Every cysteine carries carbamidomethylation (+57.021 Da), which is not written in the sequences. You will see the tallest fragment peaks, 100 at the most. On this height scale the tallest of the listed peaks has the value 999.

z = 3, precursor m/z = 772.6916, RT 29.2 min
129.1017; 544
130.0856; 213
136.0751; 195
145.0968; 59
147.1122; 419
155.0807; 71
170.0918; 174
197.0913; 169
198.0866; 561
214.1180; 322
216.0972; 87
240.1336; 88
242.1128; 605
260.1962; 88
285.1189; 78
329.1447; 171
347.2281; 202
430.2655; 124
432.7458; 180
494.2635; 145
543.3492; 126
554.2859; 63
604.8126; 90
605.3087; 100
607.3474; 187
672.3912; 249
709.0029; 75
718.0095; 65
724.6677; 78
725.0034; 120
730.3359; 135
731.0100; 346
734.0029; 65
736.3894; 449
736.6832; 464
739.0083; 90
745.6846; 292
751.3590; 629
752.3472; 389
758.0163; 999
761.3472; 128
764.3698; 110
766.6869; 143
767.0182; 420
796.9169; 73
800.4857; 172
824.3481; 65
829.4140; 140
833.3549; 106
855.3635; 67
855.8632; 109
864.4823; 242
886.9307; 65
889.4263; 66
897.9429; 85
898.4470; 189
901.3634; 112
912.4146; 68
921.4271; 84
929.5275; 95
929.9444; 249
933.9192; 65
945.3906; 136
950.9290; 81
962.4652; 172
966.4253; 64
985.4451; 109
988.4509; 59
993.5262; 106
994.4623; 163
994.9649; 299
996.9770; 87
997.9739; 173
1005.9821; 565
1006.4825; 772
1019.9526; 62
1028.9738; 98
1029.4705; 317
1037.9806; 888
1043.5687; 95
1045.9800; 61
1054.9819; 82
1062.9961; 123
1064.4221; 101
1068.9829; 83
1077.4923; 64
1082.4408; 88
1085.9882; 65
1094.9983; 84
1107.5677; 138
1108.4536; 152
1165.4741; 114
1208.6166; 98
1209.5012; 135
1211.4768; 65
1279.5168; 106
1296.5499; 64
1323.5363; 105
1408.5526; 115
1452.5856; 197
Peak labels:
* 129.1017 = y1-H2O+
* 130.0856 = y1-NH3+
* 136.0751 = immonium Y
* 147.1122 = y1+
* 214.1180 = a2+
* 242.1128 = b2+
* 260.1962 = y2+
* 329.1447 = b3+
* 347.2281 = y3+
* 430.2655 = y4-CH4SO+
* 432.7458 = y7++
* 494.2635 = y4+
* 543.3492 = y5-CH4SO+
* 554.2859 = y9++
* 604.8126 = y10++
* 605.3087 = y10++ iso1
* 607.3474 = y5+
* 672.3912 = y6-CH4SO+
* 730.3359 = y18+++
* 736.3894 = y6+
* 751.3590 = precursor-CH4SO+++
* 766.6869 = precursor-H2O+++
* 767.0182 = precursor-NH3+++
* 800.4857 = y7-CH4SO+
* 855.3635 = b14++
* 855.8632 = b14++ iso1
* 864.4823 = y7+
* 897.9429 = y15-CH4SO++
* 921.4271 = y15-NH3++
* 929.5275 = y8-CH4SO+
* 929.9444 = y15++
* 945.3906 = b8+
* 962.4652 = y16-CH4SO++
* 993.5262 = y8+
* 994.4623 = y16++
* 994.9649 = y16++ iso1
* 1005.9821 = y17-CH4SO++
* 1006.4825 = y17-CH4SO++ iso1
* 1028.9738 = y17-H2O++
* 1029.4705 = y17-NH3++
* 1037.9806 = y17++
* 1043.5687 = y9-CH4SO+
* 1062.9961 = y18-CH4SO++
* 1085.9882 = y18-H2O++
* 1094.9983 = y18++
* 1107.5677 = y9+
* 1108.4536 = b9+
* 1208.6166 = y10+
* 1209.5012 = b10+
* 1323.5363 = b11+
* 1452.5856 = b12+
Hits:
1) [Delta:H(2)C(2)]-TNSESDREYTNEKELM[Oxidation]SLK	favoured, 75%
Observed mass: 2315.053 Da

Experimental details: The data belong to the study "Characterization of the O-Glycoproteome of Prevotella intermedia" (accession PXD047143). Biological source: Prevotella intermedia ATCC 25611 = DSM 20706. Recorded for this sample: strain: ATCC 25611. The protease used was trypsin. The measurements were made on Orbitrap Fusion Lumos.